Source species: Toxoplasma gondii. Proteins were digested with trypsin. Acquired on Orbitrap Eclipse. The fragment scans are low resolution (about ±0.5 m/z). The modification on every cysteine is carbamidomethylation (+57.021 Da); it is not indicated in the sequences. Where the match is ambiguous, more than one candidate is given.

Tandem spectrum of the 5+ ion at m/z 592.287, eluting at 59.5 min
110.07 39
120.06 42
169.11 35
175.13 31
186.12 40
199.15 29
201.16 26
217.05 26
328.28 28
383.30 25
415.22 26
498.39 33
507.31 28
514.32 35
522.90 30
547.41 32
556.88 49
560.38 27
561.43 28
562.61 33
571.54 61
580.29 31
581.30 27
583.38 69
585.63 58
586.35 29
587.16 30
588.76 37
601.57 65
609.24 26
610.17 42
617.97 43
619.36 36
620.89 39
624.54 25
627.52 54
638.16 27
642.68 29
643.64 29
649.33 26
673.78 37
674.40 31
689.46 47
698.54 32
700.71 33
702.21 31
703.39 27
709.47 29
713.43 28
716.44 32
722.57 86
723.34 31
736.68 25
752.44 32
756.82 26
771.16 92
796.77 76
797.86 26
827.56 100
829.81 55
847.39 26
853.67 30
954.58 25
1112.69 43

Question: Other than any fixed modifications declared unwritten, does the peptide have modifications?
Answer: No, nothing to report.

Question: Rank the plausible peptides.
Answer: GQTNAVSSFHGSPFPPPHPFAVAEDAHR
Reliability: 99%

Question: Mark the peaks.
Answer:
H immonium 110.07
F immonium 120.06
y1 175.13
b2 186.12
y3 383.30
y4 498.39
b6 571.54
y5 627.52
y6 698.54
b14 2+ 709.47
y14 2+ 771.16
y22 3+ 796.77
y23 3+ 829.81
y10 1112.69

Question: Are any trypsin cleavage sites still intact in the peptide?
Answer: It has none.